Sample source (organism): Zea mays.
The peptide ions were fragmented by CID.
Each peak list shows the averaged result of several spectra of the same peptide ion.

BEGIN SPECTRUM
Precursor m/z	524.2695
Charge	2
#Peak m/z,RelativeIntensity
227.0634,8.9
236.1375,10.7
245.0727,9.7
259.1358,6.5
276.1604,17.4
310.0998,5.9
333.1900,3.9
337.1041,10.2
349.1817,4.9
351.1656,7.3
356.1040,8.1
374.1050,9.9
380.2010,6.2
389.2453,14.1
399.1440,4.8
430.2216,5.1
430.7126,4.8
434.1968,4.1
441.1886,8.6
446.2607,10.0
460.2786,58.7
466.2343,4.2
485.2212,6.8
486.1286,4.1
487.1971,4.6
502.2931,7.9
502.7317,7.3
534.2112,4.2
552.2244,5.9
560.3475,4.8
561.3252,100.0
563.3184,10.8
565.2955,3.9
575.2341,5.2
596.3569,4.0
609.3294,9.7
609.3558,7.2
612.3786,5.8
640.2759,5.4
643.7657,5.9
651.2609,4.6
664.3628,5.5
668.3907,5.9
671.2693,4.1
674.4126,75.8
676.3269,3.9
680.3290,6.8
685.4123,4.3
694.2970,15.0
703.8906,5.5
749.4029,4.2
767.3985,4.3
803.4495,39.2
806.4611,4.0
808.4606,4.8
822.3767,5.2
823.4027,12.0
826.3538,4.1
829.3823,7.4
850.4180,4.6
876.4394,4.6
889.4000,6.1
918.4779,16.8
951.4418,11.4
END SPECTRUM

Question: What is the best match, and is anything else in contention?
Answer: EDEITALTR
How sure: very high, 99%
Competing matches: nothing close

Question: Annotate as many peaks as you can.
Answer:
276.1604 y2
389.2453 y3
460.2786 y4
561.3252 y5
674.4126 y6
803.4495 y7
918.4779 y8
245.0727 b2
374.1050 b3
487.1971 b4
259.1358 y2-NH3
227.0634 b2-H2O
356.1040 b3-H2O

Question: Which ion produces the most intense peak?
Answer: The ion y5 accounts for m/z 561.3252: the last 5 residues (TALTR), charge 1+.

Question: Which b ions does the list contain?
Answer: b2, b3 and b4.